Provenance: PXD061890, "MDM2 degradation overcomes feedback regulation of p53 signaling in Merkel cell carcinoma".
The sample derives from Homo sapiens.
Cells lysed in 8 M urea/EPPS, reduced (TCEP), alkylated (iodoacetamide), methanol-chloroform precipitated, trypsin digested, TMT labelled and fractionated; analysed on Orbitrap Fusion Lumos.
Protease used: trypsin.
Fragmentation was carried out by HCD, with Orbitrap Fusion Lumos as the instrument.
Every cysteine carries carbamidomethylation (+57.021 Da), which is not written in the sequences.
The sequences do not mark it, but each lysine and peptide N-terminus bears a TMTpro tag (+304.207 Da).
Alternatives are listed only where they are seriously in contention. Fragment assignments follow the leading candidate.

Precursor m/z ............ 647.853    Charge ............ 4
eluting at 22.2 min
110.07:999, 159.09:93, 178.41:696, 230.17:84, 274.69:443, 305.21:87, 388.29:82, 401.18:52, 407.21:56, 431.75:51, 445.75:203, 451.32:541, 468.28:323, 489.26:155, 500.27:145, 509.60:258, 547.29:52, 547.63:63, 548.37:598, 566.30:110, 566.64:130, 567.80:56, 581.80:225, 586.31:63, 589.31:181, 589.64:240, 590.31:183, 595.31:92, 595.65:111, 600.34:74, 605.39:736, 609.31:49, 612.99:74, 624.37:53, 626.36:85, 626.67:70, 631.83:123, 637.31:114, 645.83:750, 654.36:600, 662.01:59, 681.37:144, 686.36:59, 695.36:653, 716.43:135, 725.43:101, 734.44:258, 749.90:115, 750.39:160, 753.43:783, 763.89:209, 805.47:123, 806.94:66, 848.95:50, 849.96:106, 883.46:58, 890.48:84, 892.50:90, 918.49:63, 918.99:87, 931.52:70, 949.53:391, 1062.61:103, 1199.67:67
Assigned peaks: immonium H at 110.07, immonium W at 159.09, y2(2+) at 274.69, tag ion at 305.21, int. SGQQ at 401.18, b4(2+) at 445.75, y1 at 451.32, b1 at 468.28, b5(2+) at 489.26, b10(3+) at 509.60, b11(3+) at 547.29, b11(3+) isotope at 547.63, y2 at 548.37, b12(3+) at 566.30, b12(3+) isotope at 566.64, b7(2+) at 581.80, b13(3+) at 595.31, b13(3+) isotope at 595.65, y9(2+) at 600.34, y3 at 605.39, a2 at 626.36, b8(2+) at 645.83, b2 at 654.36, b15(3+) at 662.01, b9-H2O(2+) at 686.36, b9(2+) at 695.36, y4-H2O at 716.43, a3 at 725.43, y4 at 734.44, b3 at 753.43, b10(2+) at 763.89, y5 at 805.47, b12(2+) at 848.95, y14(2+) at 849.96, b13-H2O(2+) at 883.46, b4 at 890.48, y6 at 892.50, y15(2+) at 918.49, y15(2+) isotope at 918.99, y7-H2O at 931.52, y7 at 949.53, y8 at 1062.61, y9 at 1199.67
Putative IDs: {"YWVHSGQQVHLGSAEGPK": "99%"}
Explained intensity: 79%; Bonds covered: 16 of 17; Precursor neutral mass: 2587.383 Da; Residues the ladder does not order: G6-Q7